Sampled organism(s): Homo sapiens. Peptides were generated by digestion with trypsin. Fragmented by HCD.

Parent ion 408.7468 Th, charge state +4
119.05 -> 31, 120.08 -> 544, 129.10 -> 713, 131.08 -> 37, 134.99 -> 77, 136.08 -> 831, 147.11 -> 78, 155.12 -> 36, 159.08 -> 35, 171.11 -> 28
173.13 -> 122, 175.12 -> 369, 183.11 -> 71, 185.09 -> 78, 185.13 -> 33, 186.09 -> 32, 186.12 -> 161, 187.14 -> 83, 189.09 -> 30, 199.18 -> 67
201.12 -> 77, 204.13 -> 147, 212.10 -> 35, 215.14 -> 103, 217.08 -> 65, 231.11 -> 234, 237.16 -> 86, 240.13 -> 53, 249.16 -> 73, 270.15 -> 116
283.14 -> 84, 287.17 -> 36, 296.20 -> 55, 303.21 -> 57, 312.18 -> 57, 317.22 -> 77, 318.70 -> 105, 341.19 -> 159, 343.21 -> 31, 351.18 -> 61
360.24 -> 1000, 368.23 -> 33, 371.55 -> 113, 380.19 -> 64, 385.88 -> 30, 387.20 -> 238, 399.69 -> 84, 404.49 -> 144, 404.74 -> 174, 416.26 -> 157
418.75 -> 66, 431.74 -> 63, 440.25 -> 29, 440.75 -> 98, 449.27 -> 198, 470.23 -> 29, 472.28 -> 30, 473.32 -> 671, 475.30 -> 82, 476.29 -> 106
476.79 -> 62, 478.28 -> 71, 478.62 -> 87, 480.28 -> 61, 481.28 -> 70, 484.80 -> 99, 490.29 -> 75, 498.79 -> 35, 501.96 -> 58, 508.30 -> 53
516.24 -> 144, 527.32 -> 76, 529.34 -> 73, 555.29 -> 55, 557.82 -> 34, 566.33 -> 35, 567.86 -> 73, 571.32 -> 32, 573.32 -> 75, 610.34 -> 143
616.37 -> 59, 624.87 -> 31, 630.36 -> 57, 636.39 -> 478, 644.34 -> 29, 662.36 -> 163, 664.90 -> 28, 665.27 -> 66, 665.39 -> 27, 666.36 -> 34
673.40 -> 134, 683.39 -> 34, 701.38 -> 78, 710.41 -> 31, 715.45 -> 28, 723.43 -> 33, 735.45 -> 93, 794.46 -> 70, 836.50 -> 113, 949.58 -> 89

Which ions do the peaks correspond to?
131.08 [internal AS-CO]; 136.08 [imm(Y)]; 159.08 [internal AS]; 171.11 [internal LG]; 173.13 [internal TV-CO]; 175.12 [y1]; 183.11 [b2-NH3]; 185.09 [internal SP]; 186.12 [internal GK]; 187.14 [internal LT-CO]; 201.12 [internal TV]; 212.10 [internal PN]; 215.14 [internal LT]; 237.16 [y4^2]; 270.15 [b3-NH3]; 287.17 [b3]; 303.21 [y2]; 318.70 [y5^2]; 343.21 [y3-NH3]; 360.24 [y3]; 368.23 [y6^2]; 404.49 [precursor-NH3^4]; 404.74 [precursor-NH3^4 13C]; 418.75 [y7^2]; 440.25 [b9-H2O^2]; 440.75 [b9-NH3^2]; 449.27 [y12^3]; 473.32 [y4]; 475.30 [y8^2]; 478.28 [y13^3]; 478.62 [y13^3 13C]; 490.29 [b10-NH3^2]; 498.79 [b10^2]; 501.96 [y14^3]; 555.29 [b6]; 567.86 [y10^2]; 571.32 [b11-H2O^2]; 624.87 [y11^2]; 636.39 [y5]; 666.36 [b7-NH3]; 673.40 [y12^2]; 683.39 [b7]; 735.45 [y6]; 836.50 [y7]; 949.58 [y8]

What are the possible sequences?
KASPNGKLTVYLGKR, near certain

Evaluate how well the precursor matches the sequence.
Theoretical m/z = 408.7452, thus error = +3.8 ppm.

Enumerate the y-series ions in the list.
y1, y2, y3, y4, y5, y6, y7, y8, y10, y11, y12, y13 and y14.